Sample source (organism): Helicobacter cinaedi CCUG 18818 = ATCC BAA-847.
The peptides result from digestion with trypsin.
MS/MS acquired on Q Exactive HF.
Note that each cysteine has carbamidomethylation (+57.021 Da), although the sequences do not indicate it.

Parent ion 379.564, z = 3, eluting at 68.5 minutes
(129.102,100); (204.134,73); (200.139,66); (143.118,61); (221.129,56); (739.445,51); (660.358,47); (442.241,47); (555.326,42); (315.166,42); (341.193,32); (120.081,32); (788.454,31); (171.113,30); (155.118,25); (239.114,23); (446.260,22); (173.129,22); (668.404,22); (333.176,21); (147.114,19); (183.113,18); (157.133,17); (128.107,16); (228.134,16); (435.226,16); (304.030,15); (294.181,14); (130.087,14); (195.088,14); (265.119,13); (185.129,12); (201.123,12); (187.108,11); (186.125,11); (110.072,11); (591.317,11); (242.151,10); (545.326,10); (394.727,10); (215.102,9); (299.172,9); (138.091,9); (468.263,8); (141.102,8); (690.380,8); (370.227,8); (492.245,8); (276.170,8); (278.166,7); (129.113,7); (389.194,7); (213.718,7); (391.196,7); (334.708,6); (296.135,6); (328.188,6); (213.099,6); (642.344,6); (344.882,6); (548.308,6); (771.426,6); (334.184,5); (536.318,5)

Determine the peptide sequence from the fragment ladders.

At charge 3+, a precursor m/z of 379.564 gives a neutral mass of 1135.670 Da.

Starting from water plus a proton (19.018), the y series reads from the C-terminus:
y1 147.114: +128.096 = K
y2 204.134: +57.020 = G
y3 341.193: +137.059 = H
y4 442.241: +101.048 = T
y5 555.326: +113.085 = L/I
y6 668.404: +113.078 = L/I
y7 739.445: +71.041 = A
Interval from the last y ion to the full peptide (MH+): 397.23 = an unresolved gap

b series (read from the N-terminus; start 1.007, a proton):
b2 228.134: +227.127 = tentatively A + R, or L/I + N, or Q + V, order unknown
b3 299.172: +71.038 = A

The complement of y 739.445 lies 99.07 from b 299.172: V

From these steps alone: [gap 227.127]AVALLTHGK. Leu and Ile weigh the same, so both are written L.

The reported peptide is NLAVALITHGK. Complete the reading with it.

227.127: NL, 227.127 by calculation
Calculated mass 1135.671 Da; observed 1135.670 Da.

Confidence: 99%
Identified fragments: y1-H2O 129.102 | y2 204.134 | a2 200.139 | y7 739.445 | y4 442.241 | y5 555.326 | y3 341.193 | y6 668.404 | y1 147.114 | b2 228.134 | y1-NH3 130.087 | y2-NH3 187.108 | y2-H2O 186.125 | immonium H 110.072 | int(AVA) 242.151 | b3 299.172 | y7++ 370.227 | y5++ 278.166 | y6++ 334.708 | int(THG) 296.135
Probably co-isolated: VTFKDVIEGK (3+, m/z 379.22): b2 201.123 | y3 333.176 | y4 446.260 | y5 545.326 | b5 591.317 | y6 660.358 | b6 690.380 | y7 788.454